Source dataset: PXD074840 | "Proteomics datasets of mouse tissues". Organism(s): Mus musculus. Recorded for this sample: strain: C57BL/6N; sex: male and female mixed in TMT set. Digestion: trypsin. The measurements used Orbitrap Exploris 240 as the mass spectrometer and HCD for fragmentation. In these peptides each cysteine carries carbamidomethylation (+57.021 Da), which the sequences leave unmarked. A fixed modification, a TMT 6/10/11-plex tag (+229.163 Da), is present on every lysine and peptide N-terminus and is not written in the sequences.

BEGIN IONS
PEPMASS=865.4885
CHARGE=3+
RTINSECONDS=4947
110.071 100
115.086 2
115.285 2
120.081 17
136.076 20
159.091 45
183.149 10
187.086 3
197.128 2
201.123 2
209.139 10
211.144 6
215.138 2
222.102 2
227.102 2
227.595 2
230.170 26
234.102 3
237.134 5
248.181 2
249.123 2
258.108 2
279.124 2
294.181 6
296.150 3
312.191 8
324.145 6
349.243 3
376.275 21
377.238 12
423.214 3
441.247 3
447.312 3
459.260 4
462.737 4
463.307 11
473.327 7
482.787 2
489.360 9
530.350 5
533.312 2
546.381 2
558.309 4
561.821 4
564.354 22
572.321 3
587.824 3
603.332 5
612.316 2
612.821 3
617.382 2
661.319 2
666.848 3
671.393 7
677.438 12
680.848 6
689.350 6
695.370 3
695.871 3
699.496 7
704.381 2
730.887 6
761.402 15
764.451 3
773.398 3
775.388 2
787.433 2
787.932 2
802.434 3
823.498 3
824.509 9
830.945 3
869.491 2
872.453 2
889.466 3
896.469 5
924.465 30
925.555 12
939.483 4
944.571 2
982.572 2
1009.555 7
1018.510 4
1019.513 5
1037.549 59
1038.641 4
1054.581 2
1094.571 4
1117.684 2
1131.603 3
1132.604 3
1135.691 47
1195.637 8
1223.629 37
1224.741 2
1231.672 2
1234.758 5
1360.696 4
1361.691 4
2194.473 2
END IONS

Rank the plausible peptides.
1) FPETGYLWHVPLTFITSK 99%

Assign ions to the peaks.
imm. H: 110.071
imm. F: 120.081
imm. Y: 136.076
imm. W: 159.091
internal-PL-CO: 183.149
internal-VP: 197.128
internal-HV-CO: 209.139
internal-PL: 211.144
internal-LT: 215.138
internal-PE: 227.102
intact tag: 230.170
internal-HV: 237.134
internal-TF: 249.123
internal-PLT-H2O: 294.181
internal-WH-CO: 296.150
internal-PLT: 312.191
internal-WH: 324.145
a1+: 349.243
y1+: 376.275
b1+: 377.238
internal-WHV: 423.214
internal-PLTF: 459.260
y2+: 463.307
y3+: 564.354
b3+: 603.332
internal-PETGYL: 661.319
y4+: 677.438
b9++: 680.848
b4+: 704.381
b5+: 761.402
y5+: 824.509
a6+: 896.469
b6+: 924.465
y6+: 925.555
a7+: 1009.555
b7+: 1037.549
y7+: 1038.641
y8-H2O+: 1117.684
y8+: 1135.691
a8+: 1195.637
b8+: 1223.629
y9+: 1234.758
b9+: 1360.696
b9+ isotope: 1361.691

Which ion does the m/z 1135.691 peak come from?
The peak at m/z 1135.691 belongs to y8+, i.e. the last 8 residues (PLTFITSK), charge 1+.

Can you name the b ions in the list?
b1, b3, b4, b5, b6, b7, b8 and b9.